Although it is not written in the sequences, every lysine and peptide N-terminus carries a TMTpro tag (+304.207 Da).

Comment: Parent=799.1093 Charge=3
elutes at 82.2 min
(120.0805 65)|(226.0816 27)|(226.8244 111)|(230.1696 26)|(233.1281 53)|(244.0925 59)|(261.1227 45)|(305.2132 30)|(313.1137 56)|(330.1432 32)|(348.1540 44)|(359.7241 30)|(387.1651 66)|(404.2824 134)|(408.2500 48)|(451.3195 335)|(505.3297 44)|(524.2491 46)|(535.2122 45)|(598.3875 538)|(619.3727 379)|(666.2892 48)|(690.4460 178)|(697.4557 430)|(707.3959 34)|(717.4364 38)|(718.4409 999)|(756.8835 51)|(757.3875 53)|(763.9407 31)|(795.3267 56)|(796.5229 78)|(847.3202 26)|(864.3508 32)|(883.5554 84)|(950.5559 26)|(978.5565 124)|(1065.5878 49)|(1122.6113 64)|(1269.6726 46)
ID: VTNVPYSGFNESVVFK (99%)
Modifications: only the fixed ones
Calculated monoisotopic mass: 2394.3080 Da
Mass error: -0.8 ppm
Source protein: Putative inactivated Zn-dependent peptidase, PMBA ortholog (pmbA, Q6MPA0)
Protein positions: 140-155
Taxon: Bdellovibrio bacteriovorus
Residues whose order the peaks leave open: P5-Y6, N10-E11
Labelled peaks: b4 718.4409, y2 598.3875, y3 697.4557, b3 619.3727, y1 451.3195, a4 690.4460, b1 404.2824, b6 978.5565, y5 883.5554, y4 796.5229, imm F 120.0805, b8 1122.6113, internal NE 244.0925, internal PY-CO 233.1281, b7 1065.5878, internal PYSGFN 666.2892, b9 1269.6726, internal PY 261.1227, internal PYS 348.1540, b2 505.3297, internal PYS-H2O 330.1432, intact tag 305.2132, internal NE-H2O 226.0816, a6 950.5559

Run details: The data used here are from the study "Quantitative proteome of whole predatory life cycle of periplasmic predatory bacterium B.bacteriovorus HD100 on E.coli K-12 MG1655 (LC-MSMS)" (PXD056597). Sample from Bdellovibrio bacteriovorus HD100. Experimental condition: strain: HD100 and K-12 MG1655; material: cell pellet; genotype: wild type; medium: Ca/HEPES buffer. Protease: trypsin. Acquired on Orbitrap Fusion Lumos.